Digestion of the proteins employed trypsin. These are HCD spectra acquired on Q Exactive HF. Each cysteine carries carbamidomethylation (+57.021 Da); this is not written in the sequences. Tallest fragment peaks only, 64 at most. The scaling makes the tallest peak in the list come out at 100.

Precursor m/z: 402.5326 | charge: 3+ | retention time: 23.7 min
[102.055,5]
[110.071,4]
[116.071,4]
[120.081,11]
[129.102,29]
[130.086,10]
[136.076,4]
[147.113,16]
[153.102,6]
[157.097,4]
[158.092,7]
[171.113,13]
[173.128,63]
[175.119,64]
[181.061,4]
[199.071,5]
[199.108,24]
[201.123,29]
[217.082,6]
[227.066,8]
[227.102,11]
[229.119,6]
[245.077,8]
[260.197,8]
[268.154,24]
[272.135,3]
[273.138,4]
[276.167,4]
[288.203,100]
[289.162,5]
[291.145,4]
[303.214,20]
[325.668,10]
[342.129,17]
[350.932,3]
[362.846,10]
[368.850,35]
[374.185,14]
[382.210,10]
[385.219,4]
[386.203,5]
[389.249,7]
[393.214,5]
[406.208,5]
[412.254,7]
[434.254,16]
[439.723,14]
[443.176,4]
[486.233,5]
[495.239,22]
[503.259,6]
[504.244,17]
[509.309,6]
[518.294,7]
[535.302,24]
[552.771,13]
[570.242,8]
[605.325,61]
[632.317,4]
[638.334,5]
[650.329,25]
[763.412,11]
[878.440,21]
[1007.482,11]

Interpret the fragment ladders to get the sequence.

The 3+ precursor ion, m/z 402.5326, has neutral mass 1204.576 Da.

y ladder, starting at 19.018 for water plus a proton, read from the C-terminus:
y1 175.119: +156.101 = R
y2 303.214: +128.095 = K
y3 434.254: +131.040 = M
y4 535.302: +101.048 = T
y5 650.329: +115.027 = D
y6 763.412: +113.083 = L/I
y7 878.440: +115.028 = D
y8 1007.482: +129.042 = E
Final y -> MH+: 198.10 = maybe P + T; order not shown

The b series goes from the N-terminus, and its starting value is a proton (1.007):
b2 199.108: +198.101 = maybe P + T; order not shown
b4 443.176: +244.068 = maybe D + E; order not shown

What the steps support is {198.101}EDLDTMKR; they leave the rest open. L stands for leucine or isoleucine, which have the same mass.

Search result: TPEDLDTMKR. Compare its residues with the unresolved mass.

198.101 Da is TP, whose residues add up to 198.100.
Whole peptide: calculated 1204.576 Da, measured 1204.576.

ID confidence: very high
Ions assigned:
175.119,y1
303.214,y2
434.254,y3
535.302,y4
268.154,y4 2+
650.329,y5
325.668,y5 2+
763.412,y6
382.210,y6 2+
878.440,y7
439.723,y7 2+
1007.482,y8
504.244,y8 2+
552.771,y9 2+
368.850,y9 3+
199.108,b2
443.176,b4
158.092,y1-NH3
632.317,y5-H2O
495.239,y8-H2O 2+
171.113,a2
342.129,int(PED)
570.242,int(PEDLD)
102.055,immonium E